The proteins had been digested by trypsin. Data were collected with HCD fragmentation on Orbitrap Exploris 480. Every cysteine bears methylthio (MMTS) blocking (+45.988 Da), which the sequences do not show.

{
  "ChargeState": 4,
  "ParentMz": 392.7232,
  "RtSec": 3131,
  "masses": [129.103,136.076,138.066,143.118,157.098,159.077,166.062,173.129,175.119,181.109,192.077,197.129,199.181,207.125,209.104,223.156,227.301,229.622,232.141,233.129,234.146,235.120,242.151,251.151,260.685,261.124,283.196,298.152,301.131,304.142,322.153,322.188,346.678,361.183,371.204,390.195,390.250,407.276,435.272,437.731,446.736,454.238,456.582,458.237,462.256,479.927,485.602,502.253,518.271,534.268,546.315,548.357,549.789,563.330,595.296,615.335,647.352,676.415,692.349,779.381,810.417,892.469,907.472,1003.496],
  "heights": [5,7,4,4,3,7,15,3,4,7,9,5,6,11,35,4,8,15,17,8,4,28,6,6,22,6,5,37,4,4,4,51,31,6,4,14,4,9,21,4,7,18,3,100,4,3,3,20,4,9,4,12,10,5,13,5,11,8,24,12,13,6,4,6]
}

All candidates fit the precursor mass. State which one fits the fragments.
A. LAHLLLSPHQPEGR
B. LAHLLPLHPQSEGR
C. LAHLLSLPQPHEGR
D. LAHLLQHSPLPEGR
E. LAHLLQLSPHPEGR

E fits best. Matching b and y ions: 9 for A, 7 for B, 9 for C, 12 for D and 18 for E.

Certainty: secure
Peak identities:
y1	175.119
AH-CO internal	181.109
PH-CO internal	207.125
AH internal	209.104
HL-CO internal	223.156
y4(2+)	229.622
y2	232.141
PH internal	235.120
LQ internal	242.151
HL internal	251.151
y5(2+)	298.152
SPH-H2O internal	304.142
SPH internal	322.153
b3	322.188
y6(2+)	346.678
y3	361.183
y7(2+)	390.195
a4	407.276
b4	435.272
y8-H2O(2+)	437.731
y8(2+)	446.736
y4	458.237
y13(3+)	485.602
y9-NH3(2+)	502.253
b5	548.357
y5	595.296
y11-NH3(2+)	615.335
b6	676.415
y6	692.349
y7	779.381
y8	892.469
y9-NH3	1003.496